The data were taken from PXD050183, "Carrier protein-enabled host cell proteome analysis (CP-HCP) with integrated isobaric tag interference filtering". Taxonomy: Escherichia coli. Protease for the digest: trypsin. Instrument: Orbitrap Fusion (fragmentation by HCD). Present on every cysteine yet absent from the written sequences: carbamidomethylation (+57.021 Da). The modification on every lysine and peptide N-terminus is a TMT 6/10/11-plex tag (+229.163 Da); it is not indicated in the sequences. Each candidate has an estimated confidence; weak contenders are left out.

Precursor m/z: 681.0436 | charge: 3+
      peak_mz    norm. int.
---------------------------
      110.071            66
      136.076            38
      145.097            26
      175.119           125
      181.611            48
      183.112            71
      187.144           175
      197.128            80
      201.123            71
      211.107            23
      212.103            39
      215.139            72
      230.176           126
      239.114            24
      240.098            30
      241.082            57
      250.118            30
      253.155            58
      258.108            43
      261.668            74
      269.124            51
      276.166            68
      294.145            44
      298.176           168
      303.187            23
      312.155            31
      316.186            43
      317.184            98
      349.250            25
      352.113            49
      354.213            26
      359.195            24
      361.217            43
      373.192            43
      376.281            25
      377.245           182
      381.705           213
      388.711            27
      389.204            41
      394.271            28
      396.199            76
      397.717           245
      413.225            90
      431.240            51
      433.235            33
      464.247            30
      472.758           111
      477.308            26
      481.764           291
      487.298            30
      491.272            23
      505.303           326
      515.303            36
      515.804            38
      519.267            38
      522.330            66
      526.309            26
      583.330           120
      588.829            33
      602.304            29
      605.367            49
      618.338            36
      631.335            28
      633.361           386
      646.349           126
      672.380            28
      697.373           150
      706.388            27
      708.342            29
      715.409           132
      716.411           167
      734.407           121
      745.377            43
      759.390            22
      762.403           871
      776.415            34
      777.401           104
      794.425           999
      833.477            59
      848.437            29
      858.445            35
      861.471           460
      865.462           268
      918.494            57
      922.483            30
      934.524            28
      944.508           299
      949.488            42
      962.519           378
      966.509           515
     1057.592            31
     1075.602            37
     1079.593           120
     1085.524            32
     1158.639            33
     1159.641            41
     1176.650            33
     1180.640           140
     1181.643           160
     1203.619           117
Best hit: FQQEVTITAPNGLHTR [0.99]
Modifications: only the fixed ones
Monoisotopic mass: 2040.0955 Da
Cleavages seen: 13 of 15
Protein: Phosphocarrier protein HPr (ptsH, P0AA06)
Species: Escherichia coli
Precursor neutral mass: 2040.109 Da
Identified fragments: H immonium 110.071, y1 175.119, int VT-H2O 183.112, int TI-CO 187.144, int TI-H2O 197.128, int VT 201.123, int PN 212.103, int TI 215.139, int HT 239.114, int QE-H2O 240.098, int QE 258.108, int PNG 269.124, y2 276.166, int TIT-H2O 298.176, int TIT 316.186, y7-H2O(2+) 388.711, y7-NH3(2+) 389.204, y3-NH3 396.199, y7(2+) 397.717, y3 413.225, y8(2+) 433.235, int PNGLH 519.267, y4 526.309, y5 583.330, b3 633.361, y6 697.373, a4 734.407, b4-NH3 745.377, b4 762.403, y7-H2O 776.415, y7-NH3 777.401, y7 794.425, a5 833.477, y8-NH3 848.437, b5 861.471, y8 865.462, a6 934.524, b6-H2O 944.508, y9-NH3 949.488, b6 962.519, y9 966.509, b7-H2O 1057.592, b7 1075.602, y10 1079.593, b8-H2O 1158.639, b8-H2O isotope 1159.641, b8 1176.650, y11 1180.640, y11 isotope 1181.643